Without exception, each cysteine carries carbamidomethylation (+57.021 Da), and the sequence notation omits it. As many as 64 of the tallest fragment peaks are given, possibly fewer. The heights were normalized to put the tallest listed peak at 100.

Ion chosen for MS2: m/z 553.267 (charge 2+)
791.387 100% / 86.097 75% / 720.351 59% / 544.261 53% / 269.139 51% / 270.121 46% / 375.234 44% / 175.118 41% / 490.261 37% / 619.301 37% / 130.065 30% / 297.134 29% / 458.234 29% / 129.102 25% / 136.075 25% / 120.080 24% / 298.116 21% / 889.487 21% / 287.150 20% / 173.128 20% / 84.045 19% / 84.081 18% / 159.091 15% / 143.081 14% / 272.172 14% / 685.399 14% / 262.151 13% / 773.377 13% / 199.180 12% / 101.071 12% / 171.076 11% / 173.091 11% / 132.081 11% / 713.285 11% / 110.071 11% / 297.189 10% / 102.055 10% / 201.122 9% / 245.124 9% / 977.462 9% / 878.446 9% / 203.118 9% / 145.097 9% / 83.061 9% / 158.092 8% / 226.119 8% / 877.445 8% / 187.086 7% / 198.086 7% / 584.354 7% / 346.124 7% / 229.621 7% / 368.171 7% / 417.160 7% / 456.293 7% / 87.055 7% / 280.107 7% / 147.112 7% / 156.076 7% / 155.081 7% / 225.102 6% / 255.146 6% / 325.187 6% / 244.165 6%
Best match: QWATEDISR, 99%
Mods: none
Molecular formula: C47H72N14O17
Cleavages seen: 8 of 8
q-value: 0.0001
Source protein: glycogenin glucosyltransferase (MEDL_15825, A0A8S3R298)
Taxon: Mytilus edulis
Neutral mass: 1104.519 Da
Residues whose order the peaks leave open: none
Assigned peaks: immonium E-H2O 84.045, immonium L/I 86.097, a1 101.071, immonium E 102.055, internal AT-CO 145.097, internal AT-H2O 155.081, y1-NH3 158.092, immonium W 159.091, internal AT 173.091, internal IS-CO 173.128, y1 175.118, internal IS 201.122, y2-NH3 245.124, y2 262.151, a2 287.150, b2-H2O 297.134, b2-NH3 298.116, internal TED 346.124, b3-H2O 368.171, y3 375.234, internal ATED 417.160, y4 490.261, parent-H2O 2+ 544.261, y5 619.301, b6-H2O 713.285, y6 720.351, y7-H2O 773.377, y7 791.387, y8 977.462

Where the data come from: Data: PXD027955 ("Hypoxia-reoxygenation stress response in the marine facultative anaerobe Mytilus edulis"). The sample analysed here came from Mytilus edulis. Sample conditions: material: digestive gland mitochondria; extract: phosphoprotein enrichment; treatment: hypoxia-reoxygenation (10 min anoxia, 15 min reoxygenation). The enzyme used for digestion was trypsin. For these measurements the instrument was Q Exactive.